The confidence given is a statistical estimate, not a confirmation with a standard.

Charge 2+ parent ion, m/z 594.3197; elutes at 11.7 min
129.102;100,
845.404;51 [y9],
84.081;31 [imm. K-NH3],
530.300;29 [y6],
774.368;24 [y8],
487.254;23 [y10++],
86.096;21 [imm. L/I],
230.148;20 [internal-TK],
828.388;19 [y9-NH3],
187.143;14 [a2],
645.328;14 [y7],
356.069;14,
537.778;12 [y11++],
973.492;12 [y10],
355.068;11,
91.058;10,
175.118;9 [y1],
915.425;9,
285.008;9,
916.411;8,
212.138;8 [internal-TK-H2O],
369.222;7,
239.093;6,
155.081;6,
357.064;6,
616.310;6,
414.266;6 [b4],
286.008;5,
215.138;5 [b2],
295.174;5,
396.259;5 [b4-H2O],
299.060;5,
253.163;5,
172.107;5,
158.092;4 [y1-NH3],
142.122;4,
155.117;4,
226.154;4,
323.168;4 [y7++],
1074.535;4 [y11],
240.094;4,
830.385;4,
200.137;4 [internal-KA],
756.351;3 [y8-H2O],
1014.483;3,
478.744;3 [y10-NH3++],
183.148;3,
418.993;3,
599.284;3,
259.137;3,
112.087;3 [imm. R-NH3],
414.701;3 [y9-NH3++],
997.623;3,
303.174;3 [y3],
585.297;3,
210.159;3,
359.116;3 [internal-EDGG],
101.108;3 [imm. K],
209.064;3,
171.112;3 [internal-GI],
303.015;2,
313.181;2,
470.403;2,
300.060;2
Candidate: ITKAEDGGIGAR
Match probability: 99%
Chemical formula: C49H86N16O18
Explained intensity: 56%

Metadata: Organism of origin: Nitrospira moscoviensis. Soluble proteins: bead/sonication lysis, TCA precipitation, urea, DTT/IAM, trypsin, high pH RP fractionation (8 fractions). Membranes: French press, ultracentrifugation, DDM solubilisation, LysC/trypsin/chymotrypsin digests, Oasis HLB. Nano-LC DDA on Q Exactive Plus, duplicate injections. Conditions of this sample: run type: fraction series; strain: M-1; genome: NZ_CP011801.1; material: cells; medium: NOB mineral salts medium with nitrite; setting: membrane bioreactor, steady state; extract: soluble protein fraction, high pH reversed-phase fractionated; fraction: high pH fraction 1. Protease: trypsin.